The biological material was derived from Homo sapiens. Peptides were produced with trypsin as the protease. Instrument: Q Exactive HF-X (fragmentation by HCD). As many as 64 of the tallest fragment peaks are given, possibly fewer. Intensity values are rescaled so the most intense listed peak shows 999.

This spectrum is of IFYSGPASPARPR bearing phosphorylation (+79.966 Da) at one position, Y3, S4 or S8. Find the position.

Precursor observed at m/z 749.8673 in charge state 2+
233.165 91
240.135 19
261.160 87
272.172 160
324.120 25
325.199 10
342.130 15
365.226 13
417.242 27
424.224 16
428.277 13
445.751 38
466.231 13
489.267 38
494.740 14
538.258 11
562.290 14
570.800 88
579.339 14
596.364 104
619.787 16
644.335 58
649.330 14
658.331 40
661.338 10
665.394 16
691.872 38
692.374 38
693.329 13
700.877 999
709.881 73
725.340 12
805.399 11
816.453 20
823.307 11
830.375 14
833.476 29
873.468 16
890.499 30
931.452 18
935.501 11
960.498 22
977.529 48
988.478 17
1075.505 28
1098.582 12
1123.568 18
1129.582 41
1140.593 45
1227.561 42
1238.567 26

The modification is assigned to S8: IFYSGPAS[Phospho]PARPR. With the modification on S8 there is a fit to y9++ at 494.740, y8 at 931.452 and y9 at 988.478; with it on S4 there is not. The fragment evidence, y8 at 931.452, y9 at 988.478 and y10 at 1075.505, agrees with S8 but not with Y3.

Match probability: 99%
Assignments: 233.17 a2 | 261.16 b2 | 272.17 y2 | 325.20 internal PAR | 417.24 y8-H3PO4++ | 424.22 b3 | 428.28 y3 | 445.75 y9-H3PO4++ | 466.23 y8++ | 489.27 y10-H3PO4++ | 494.74 y9++ | 538.26 y10++ | 570.80 y11-H3PO4++ | 579.34 y5-NH3 | 596.36 y5 | 619.79 y11++ | 644.34 y12-H3PO4++ | 665.39 y6-H3PO4 | 693.33 y12++ | 700.88 p-H3PO4++ | 805.40 b8-H3PO4 | 833.48 y8-H3PO4 | 890.50 y9-H3PO4 | 931.45 y8 | 977.53 y10-H3PO4 | 988.48 y9 | 1075.51 y10 | 1129.58 b11-H3PO4 | 1140.59 y11-H3PO4 | 1227.56 b11 | 1238.57 y11